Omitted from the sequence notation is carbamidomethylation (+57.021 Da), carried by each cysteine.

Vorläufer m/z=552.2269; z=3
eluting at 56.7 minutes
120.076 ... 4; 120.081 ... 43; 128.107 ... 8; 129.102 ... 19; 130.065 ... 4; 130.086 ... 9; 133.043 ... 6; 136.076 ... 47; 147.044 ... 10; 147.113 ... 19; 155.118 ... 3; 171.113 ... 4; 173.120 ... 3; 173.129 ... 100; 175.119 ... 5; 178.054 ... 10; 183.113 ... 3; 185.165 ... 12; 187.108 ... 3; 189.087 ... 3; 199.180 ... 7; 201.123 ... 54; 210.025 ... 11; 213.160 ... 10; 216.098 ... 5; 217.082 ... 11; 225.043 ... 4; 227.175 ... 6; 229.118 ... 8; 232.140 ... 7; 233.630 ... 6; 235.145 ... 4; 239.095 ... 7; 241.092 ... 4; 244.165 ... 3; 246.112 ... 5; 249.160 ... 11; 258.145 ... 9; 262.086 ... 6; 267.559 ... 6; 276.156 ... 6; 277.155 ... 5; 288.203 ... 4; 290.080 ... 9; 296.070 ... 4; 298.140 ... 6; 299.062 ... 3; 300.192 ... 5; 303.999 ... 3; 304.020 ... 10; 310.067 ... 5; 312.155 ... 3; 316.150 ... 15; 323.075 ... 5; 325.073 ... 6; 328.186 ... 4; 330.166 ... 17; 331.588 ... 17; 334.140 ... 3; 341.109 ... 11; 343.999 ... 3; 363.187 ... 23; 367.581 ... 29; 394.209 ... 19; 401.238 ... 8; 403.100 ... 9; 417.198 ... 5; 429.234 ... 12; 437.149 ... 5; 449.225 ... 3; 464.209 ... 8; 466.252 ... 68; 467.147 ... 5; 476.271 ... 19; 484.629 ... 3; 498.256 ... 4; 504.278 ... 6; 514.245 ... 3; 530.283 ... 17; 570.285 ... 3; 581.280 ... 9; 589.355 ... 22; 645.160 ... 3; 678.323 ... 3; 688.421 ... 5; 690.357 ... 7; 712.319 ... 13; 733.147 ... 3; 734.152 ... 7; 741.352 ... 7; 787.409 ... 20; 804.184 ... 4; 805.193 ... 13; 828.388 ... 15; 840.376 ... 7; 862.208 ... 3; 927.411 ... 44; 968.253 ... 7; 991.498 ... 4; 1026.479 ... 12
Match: CEFQDAYVLLSEK with an iron(III) ion in place of three protons (+52.911 Da) (unlocalised) (90%)
Neutral mass: 1653.659 Da
Ions assigned: y1 at 147.113, y2 at 276.156, y3 at 363.187, y4 at 476.271, y5 at 589.355, y6 at 688.421, b2 at 290.080, b3 at 437.149, b5 at 733.147, b6 at 804.184, y1-H2O at 129.102, y1-NH3 at 130.086, y2-H2O at 258.145, a1 at 133.043, a2 at 262.086, internal-LSE-H2O at 312.155, internal-LSE at 330.166, imm(F) at 120.081, imm(Y) at 136.076

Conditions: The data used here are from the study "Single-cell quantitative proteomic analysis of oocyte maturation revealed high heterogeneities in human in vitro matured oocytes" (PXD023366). The sample was taken from Homo sapiens. Digestion enzyme: trypsin. The instrument was Q Exactive HF, and the fragmentation method was HCD.